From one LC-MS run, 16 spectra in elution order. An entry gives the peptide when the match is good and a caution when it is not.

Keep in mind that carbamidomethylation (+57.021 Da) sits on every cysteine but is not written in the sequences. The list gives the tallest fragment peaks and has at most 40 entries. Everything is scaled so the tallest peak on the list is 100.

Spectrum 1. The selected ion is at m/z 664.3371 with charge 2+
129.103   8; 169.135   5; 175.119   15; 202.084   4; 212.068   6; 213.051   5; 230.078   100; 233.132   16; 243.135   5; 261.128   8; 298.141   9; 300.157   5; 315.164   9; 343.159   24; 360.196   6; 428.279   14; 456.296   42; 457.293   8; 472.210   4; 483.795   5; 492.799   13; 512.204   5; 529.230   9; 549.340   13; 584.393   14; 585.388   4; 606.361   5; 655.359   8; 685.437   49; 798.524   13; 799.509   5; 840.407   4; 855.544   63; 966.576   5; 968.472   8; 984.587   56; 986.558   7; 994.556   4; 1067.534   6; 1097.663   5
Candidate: M(ox)LVQNDITSYK
Confidence in the match: 0.90
Molecular formula: C57H94N14O20S
Backbone bonds with an ion: 3 of 10
Peak identities:
- 129.103: y1-H2O
- 233.132: a2
- 261.128: b2
- 360.196: b3
- 840.407: y7
- 968.472: y8
- 1067.534: y9

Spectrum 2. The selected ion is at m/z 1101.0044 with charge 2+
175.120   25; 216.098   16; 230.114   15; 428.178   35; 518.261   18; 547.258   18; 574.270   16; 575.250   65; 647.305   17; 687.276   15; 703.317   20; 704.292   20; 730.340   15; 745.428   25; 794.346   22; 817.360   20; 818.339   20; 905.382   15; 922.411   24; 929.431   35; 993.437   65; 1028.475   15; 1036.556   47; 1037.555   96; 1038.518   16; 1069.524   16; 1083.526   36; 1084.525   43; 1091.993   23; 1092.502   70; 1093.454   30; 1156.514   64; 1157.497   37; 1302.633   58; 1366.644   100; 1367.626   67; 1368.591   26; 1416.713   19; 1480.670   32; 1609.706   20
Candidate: QTTNFENPIYAQM(ox)ENEQK
Confidence in the match: 0.99
Molecular formula: C93H141N25O35S
Backbone bonds with an ion: 10 of 17
Peak identities:
- 216.098: int TN
- 230.114: b2
- 428.178: b4-NH3
- 518.261: y4
- 574.270: b5-H2O
- 575.250: b5-NH3
- 647.305: y5
- 703.317: b6-H2O
- 704.292: b6-NH3
- 730.340: y6-CH4SO
- 794.346: y6
- 817.360: b7-H2O
- 818.339: b7-NH3
- 905.382: y7-NH3
- 922.411: y7
- 993.437: y8
- 1028.475: b9-NH3
- 1091.993: parent-H2O^2
- 1092.502: parent-NH3^2
- 1156.514: y9
- 1366.644: y11
- 1480.670: y12
- 1609.706: y13

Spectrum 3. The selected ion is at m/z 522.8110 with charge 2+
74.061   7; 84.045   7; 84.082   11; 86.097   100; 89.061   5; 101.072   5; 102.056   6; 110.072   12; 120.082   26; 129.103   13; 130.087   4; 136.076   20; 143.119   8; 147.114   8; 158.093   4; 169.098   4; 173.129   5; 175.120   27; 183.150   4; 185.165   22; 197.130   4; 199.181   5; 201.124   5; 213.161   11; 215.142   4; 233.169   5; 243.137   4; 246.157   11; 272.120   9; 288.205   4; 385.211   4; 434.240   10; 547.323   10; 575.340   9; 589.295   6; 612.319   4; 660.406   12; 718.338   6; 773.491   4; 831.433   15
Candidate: GDVILIGTTR
Confidence in the match: 0.99
Molecular formula: C45H81N13O15
Backbone bonds with an ion: 5 of 9
Peak identities:
- 74.061: immonium T
- 86.097: immonium L/I
- 158.093: y1-NH3
- 175.120: y1
- 185.165: int VI-CO
- 213.161: int VI
- 385.211: b4
- 434.240: y4
- 547.323: y5
- 660.406: y6
- 773.491: y7

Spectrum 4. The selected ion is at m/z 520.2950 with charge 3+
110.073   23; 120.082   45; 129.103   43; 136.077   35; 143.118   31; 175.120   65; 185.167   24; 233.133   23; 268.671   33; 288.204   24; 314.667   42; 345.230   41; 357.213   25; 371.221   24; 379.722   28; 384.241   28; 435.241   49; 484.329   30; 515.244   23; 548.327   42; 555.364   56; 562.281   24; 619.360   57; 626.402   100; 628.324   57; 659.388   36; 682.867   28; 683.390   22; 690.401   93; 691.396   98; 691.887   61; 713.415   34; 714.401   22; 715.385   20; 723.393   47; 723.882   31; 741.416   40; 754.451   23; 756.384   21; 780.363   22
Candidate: INRPM(ox)LQAALM(ox)LR
Confidence in the match: 0.99
Molecular formula: C66H119N21O18S2
Backbone bonds with an ion: 10 of 12
Peak identities:
- 175.120: y1
- 288.204: y2
- 314.667: b5^2
- 384.241: b3
- 435.241: y3
- 484.329: y4-CH4SO
- 515.244: int NRPM(ox)
- 548.327: y4
- 555.364: y5-CH4SO
- 619.360: y5
- 626.402: y6-CH4SO
- 628.324: b5
- 690.401: y6
- 691.396: y12-CH4SO^2
- 713.415: a6
- 723.393: y12^2
- 741.416: b6

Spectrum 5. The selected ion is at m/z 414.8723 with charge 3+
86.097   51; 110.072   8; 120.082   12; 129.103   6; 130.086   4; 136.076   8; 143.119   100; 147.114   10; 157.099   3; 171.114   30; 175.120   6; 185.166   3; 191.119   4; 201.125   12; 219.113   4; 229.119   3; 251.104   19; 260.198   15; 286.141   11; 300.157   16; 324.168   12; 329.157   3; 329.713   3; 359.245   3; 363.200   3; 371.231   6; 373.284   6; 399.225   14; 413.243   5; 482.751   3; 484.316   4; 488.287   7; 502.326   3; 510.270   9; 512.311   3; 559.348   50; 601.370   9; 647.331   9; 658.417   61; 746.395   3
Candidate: DYAFVHFTSR
Confidence in the match: 0.99
Molecular formula: C58H79N15O16
Backbone bonds with an ion: 6 of 9
Peak identities:
- 110.072: immonium H
- 120.082: immonium F
- 136.076: immonium Y
- 175.120: y1
- 251.104: a2
- 324.168: y5^2
- 363.200: y3
- 482.751: y8^2
- 510.270: y4
- 647.331: y5
- 746.395: y6
Probably co-isolated: GLVGEIIK (2+), giving y1 147.114, b2 171.114, y2 260.198, y3 373.284, y4 502.326, y5 559.348, y6 658.417

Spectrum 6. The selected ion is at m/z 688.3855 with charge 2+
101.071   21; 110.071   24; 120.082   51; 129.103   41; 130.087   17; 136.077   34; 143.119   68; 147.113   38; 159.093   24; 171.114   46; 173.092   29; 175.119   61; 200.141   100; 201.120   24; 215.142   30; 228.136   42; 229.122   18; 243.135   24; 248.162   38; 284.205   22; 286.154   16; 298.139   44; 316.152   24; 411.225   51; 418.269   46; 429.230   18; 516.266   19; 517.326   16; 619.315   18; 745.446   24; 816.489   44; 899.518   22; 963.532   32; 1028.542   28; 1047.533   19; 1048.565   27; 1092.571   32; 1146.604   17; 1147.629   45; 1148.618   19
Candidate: GIIEM(ox)ADLVAVTK
Confidence in the match: 0.99
Molecular formula: C60H106N14O20S
Backbone bonds with an ion: 8 of 12
Peak identities:
- 129.103: y1-H2O
- 130.087: y1-NH3
- 143.119: a2
- 147.113: y1
- 171.114: b2
- 248.162: y2
- 418.269: y4
- 745.446: y7
- 816.489: y8
- 963.532: y9
- 1092.571: y10

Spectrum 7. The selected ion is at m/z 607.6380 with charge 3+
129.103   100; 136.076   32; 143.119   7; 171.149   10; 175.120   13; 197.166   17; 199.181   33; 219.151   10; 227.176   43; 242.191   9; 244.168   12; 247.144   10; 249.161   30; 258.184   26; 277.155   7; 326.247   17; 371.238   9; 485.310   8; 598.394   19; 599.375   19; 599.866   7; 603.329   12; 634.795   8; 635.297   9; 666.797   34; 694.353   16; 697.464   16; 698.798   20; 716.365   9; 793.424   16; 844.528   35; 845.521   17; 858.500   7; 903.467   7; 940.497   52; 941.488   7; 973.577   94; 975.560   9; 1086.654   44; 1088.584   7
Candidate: LLVVPM(ox)DGSHWFTM(ox)R
Confidence in the match: 0.90
Molecular formula: C82H125N21O22S2
Backbone bonds with an ion: 4 of 14
Peak identities:
- 175.120: y1
- 199.181: a2
- 227.176: b2
- 326.247: b3
- 666.797: y11-CH4SO^2
- 698.798: y11^2

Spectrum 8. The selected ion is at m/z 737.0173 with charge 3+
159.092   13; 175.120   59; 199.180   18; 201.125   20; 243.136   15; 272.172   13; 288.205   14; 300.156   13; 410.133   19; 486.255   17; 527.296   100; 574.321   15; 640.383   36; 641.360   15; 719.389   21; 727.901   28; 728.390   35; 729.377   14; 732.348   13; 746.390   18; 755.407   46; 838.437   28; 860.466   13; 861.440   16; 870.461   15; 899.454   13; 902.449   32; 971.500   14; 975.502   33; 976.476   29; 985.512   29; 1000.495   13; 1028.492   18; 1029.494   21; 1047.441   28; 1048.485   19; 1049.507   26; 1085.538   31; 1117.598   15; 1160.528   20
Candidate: SPYSPAEEDALFM(ox)DLPTGPR
Confidence in the match: 0.90
Molecular formula: C97H145N23O34S
Backbone bonds with an ion: 8 of 19
Peak identities:
- 175.120: y1
- 272.172: y2
- 300.156: int DAL
- 527.296: y5
- 640.383: y6
- 755.407: y7
- 902.449: y8
- 985.512: y9-CH4SO
- 1047.441: b10
- 1049.507: y9
- 1160.528: b11

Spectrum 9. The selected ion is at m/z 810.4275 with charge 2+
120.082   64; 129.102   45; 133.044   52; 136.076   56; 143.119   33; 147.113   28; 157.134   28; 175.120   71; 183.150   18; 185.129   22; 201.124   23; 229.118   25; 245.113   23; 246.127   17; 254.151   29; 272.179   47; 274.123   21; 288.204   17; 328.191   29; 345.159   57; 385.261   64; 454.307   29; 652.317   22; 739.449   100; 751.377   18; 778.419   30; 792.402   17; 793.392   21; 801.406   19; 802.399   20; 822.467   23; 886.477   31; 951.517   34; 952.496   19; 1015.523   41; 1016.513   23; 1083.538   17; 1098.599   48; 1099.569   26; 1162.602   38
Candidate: ALCLFEM(ox)PTGVPLR
Confidence in the match: 0.99
Molecular formula: C72H118N18O20S2
Backbone bonds with an ion: 9 of 13
Peak identities:
- 120.082: immonium F
- 133.044: immonium C(cam)
- 157.134: a2
- 175.120: y1
- 185.129: b2
- 246.127: int LC-CO
- 254.151: int GVP
- 274.123: int LC
- 288.204: y2
- 345.159: b3
- 385.261: y3
- 739.449: y7
- 778.419: parent-CH4SO^2
- 801.406: parent-H2O^2
- 886.477: y8
- 1015.523: y9
- 1098.599: y10-CH4SO
- 1162.602: y10

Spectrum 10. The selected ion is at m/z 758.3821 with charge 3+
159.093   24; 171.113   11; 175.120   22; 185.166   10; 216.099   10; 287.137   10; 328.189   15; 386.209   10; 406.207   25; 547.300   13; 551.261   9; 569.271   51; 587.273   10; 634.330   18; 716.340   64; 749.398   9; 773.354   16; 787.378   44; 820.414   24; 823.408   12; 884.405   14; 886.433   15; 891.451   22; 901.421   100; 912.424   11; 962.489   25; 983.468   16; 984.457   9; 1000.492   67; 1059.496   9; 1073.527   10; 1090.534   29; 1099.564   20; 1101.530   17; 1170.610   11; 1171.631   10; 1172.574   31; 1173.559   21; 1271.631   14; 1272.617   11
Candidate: DISTSPVSSQAVWHLTNSSEK
Confidence in the match: 0.60
Peak identities:
- 159.093: immonium W
- 551.261: y9^2
- 787.378: b8
- 984.457: b10-H2O
- 1101.530: y9
- 1172.574: b12
- 1271.631: y11

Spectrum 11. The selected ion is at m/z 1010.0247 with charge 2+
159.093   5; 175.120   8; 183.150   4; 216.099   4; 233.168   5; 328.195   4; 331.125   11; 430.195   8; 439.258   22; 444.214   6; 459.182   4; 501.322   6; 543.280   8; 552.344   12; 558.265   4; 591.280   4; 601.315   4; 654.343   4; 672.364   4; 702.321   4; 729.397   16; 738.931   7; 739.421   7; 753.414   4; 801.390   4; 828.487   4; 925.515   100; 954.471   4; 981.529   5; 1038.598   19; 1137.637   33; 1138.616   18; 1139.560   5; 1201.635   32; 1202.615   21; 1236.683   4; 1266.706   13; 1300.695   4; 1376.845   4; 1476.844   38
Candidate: FISNEQVPM(ox)EVIDNVIR
Confidence in the match: 0.90
Molecular formula: C88H143N23O29S
Backbone bonds with an ion: 6 of 16
Peak identities:
- 175.120: y1
- 233.168: a2
- 501.322: y4
- 591.280: b5
- 601.315: y10^2
- 702.321: b6-NH3
- 801.390: b7-NH3
- 828.487: y7
- 1137.637: y10-CH4SO
- 1201.635: y10
- 1300.695: y11

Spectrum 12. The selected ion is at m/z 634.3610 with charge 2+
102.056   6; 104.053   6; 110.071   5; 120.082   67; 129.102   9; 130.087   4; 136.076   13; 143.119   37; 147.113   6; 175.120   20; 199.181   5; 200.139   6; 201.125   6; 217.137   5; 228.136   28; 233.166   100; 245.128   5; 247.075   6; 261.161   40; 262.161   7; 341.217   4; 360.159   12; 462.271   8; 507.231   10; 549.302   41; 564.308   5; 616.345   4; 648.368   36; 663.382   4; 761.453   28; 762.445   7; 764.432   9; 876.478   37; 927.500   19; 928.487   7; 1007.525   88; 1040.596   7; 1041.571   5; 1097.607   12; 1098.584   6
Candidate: VALQKHSEEVK
Confidence in the match: 0.55
Peak identities:
- 102.056: immonium E
- 110.071: immonium H
- 129.102: y1-H2O
- 130.087: y1-NH3
- 143.119: a2
- 147.113: y1
- 262.161: b5-NH3^2
- 549.302: y9^2
- 764.432: b7
- 1097.607: y9
Probably co-isolated: FIMDLVSSLSR (2+), giving y1 175.120, b2 261.161, b4 507.231, y6 648.368, y7 761.453, y8 876.478, y9 1007.525

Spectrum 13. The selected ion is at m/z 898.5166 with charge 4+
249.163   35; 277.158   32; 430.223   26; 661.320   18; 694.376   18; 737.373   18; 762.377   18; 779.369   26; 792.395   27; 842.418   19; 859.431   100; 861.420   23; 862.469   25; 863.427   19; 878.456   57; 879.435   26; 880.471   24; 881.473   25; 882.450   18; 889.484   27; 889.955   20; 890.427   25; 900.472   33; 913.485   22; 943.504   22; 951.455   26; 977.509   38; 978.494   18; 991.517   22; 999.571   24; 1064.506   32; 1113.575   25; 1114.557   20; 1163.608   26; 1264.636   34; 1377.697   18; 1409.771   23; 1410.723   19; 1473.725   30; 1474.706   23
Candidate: YIFPAHLQKPTLAIIGLIKPLGSM(ox)IPTGETQAR
Confidence in the match: 0.60
Peak identities:
- 249.163: a2
- 277.158: b2
- 430.223: y8^2
- 661.320: y6
- 737.373: y14^2
- 762.377: y7
- 859.431: y8
- 999.571: y19^2
- 1409.771: b12
- 1473.725: y14

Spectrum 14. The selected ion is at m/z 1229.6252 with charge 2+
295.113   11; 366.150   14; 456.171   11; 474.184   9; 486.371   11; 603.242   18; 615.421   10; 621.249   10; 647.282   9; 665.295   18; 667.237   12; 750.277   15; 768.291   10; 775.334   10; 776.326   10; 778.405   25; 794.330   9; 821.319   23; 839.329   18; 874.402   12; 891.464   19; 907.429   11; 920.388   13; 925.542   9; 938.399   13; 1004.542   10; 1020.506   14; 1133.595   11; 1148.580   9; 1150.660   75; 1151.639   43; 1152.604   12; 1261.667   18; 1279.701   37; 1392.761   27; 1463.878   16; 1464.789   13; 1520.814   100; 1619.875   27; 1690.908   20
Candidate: TADGEFM(ox)AVGAIEPQFYELLIK
Confidence in the match: 0.90
Molecular formula: C113H172N24O35S
Backbone bonds with an ion: 10 of 21
Peak identities:
- 295.113: int FM(ox)
- 366.150: int FM(ox)A
- 456.171: b5-H2O
- 474.184: b5
- 486.371: y4
- 603.242: b6-H2O
- 621.249: b6
- 665.295: int PQFYE
- 750.277: b7-H2O
- 768.291: b7
- 821.319: b8-H2O
- 839.329: b8
- 874.402: b9-CH4SO
- 920.388: b9-H2O
- 925.542: y7
- 938.399: b9
- 1150.660: y9
- 1261.667: y10-H2O
- 1279.701: y10
- 1392.761: y11
- 1520.814: y13
- 1619.875: y14
- 1690.908: y15

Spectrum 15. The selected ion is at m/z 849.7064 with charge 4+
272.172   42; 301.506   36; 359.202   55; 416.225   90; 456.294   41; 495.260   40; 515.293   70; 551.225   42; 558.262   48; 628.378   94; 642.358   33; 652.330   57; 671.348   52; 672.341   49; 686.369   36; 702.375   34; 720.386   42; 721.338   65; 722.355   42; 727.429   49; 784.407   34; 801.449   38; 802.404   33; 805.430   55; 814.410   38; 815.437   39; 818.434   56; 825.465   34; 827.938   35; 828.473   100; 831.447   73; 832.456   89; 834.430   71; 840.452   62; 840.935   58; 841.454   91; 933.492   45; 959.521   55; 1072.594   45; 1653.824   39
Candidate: VNLIGEHTDYNQGLVLPM(ox)ALELMTVLVGSPR
Confidence in the match: 0.75
Next best: VNLIGEHTDYNQGLVLPMALELM(ox)TVLVGSPR (prob. 0.10)
Peak identities, assuming the first:
- 272.172: y2
- 359.202: y3
- 416.225: y4
- 515.293: y5
- 558.262: int PM(ox)ALE
- 628.378: y6
- 721.338: b13^2
- 815.437: y15^2
- 959.521: y9
- 1653.824: b15

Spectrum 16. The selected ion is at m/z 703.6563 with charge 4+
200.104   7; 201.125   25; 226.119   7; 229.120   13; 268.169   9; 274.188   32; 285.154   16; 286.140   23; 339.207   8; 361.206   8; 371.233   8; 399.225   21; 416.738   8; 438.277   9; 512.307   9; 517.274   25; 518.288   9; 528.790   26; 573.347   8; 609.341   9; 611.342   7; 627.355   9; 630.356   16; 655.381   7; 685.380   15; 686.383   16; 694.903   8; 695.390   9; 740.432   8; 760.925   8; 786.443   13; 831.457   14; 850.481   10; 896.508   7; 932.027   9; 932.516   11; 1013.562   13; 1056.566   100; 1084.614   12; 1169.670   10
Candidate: DLGLLPGIAVAASLIDAHAGGLGVIGADVR
Confidence in the match: 0.90
Molecular formula: C125H211N35O38
Backbone bonds with an ion: 12 of 29
Peak identities:
- 201.125: a2
- 229.120: b2
- 274.188: y2
- 285.154: int GGLG
- 286.140: b3
- 371.233: a4
- 399.225: b4
- 512.307: b5
- 517.274: y5
- 611.342: y13^2
- 630.356: y6
- 760.925: y16^2
- 786.443: y8
- 1013.562: y11
- 1084.614: y12

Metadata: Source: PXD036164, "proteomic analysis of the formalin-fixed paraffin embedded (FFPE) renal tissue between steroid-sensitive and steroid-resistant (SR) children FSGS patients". The sample derives from Homo sapiens. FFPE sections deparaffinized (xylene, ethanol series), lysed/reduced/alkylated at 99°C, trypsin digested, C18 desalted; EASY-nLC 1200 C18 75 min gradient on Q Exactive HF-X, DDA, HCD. The peptides result from digestion with trypsin. Note that fragmentation was by HCD.